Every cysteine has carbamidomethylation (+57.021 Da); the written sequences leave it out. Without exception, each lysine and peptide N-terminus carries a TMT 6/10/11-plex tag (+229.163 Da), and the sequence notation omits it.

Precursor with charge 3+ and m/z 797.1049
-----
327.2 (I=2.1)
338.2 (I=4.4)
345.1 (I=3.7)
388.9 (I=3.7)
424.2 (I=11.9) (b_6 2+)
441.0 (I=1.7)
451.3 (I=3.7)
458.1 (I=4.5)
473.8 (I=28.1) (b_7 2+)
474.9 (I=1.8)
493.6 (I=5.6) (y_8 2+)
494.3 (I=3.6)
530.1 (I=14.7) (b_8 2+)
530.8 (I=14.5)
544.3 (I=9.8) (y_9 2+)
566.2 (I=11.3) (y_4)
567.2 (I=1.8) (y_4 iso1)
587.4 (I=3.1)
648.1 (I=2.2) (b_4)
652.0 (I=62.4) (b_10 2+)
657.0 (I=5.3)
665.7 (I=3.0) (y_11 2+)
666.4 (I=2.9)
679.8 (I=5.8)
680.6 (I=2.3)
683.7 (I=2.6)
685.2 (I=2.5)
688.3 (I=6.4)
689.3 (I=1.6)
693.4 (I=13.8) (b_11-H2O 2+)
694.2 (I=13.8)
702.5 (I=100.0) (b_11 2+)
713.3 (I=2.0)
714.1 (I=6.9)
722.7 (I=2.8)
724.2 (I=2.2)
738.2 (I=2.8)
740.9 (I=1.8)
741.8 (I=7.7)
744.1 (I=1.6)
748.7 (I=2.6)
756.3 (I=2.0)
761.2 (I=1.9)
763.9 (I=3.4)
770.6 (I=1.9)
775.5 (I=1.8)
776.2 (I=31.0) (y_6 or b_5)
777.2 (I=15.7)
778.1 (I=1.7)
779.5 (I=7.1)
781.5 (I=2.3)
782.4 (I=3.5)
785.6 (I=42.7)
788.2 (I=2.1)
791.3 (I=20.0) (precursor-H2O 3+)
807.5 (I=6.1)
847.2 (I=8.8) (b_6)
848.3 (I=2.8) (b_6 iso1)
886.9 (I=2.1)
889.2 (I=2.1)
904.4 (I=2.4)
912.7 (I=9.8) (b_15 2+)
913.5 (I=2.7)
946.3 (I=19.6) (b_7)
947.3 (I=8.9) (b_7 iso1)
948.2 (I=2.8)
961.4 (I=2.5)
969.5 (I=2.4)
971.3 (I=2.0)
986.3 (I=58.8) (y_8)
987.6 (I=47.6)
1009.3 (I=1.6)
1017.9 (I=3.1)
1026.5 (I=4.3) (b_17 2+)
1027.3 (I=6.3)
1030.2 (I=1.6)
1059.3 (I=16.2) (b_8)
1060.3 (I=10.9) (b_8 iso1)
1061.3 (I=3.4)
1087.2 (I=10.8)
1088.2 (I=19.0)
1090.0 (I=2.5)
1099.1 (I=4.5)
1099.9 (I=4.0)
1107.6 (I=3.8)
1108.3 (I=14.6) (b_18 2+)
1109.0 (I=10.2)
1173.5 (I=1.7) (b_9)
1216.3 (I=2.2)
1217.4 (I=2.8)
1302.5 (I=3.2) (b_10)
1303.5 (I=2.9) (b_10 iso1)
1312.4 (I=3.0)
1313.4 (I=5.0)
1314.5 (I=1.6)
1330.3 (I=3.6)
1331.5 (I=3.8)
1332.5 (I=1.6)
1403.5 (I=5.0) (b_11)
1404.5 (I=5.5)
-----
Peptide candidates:
#1 VTSMQAVINETPLPIDLYR, 99%
Formula: C104[13C]4H178N25[15N]O32S; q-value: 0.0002; Measured neutral mass: 2388.293 Da; Order not shown by the fragments: V1-M4, Q5-A6, P12-I15, D16-L17

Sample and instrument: This one is from Mus musculus. The study asks how loss of sacsin, the protein mutated in the inherited cerebellar ataxia ARSACS, causes cellular deficits. Sacsin knockout and wild type human SH-SY5Y cells and mouse primary cortical neurons were profiled by proteome, phosphoproteome, kinome and surfaceome analyses. The single run here is a TMT-multiplexed primary neuron proteome search result that combines both genotypes. Proteins were proteolysed with trypsin. Frag. method: CID. Fragments were measured at unit resolution, so match them within 0.5 m/z.